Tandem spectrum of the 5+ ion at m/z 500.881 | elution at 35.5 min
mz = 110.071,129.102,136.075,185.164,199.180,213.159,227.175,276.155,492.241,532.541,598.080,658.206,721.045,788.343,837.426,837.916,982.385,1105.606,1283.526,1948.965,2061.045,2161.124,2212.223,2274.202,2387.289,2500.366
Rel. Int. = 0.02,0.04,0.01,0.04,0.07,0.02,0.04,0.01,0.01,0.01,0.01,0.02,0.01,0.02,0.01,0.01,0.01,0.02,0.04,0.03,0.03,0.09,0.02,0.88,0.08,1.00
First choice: LILVIKM(ox)GVAAHKKSHEESHKE (90%)
PTMs: oxidation on M7; Elemental formula: C110H186N32O32S; Share of listed intensity explained: 90%; Backbone bonds with an ion: 6 of 21; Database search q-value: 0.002; Species: Homo sapiens; Stretches of unproven order: V4-I5, K6-M7, G8-H20, K21-E22
Labelled peaks: {"y2+": 276.155, "y15++": 837.426, "y17+": 1948.965, "y19+": 2161.124, "y19+++": 721.045, "y20+": 2274.202, "y21+": 2387.289, "b2+": 227.175, "a2+": 199.180, "prec+": 2500.366, "LV-CO internal": 185.164, "LV internal": 213.159, "H immonium": 110.071}

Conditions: Sample organism: Homo sapiens. Sample conditions: run type: fraction series; strain: SK-N-MC expressing HLA-A*02:01; material: cells; health: Ewing sarcoma; treatment: untreated; extract: HLA class I peptides (bb7.2 immunoprecipitation); fraction: 9. The peptides were analyzed without enzymatic digestion. The measurements were made on Orbitrap Fusion.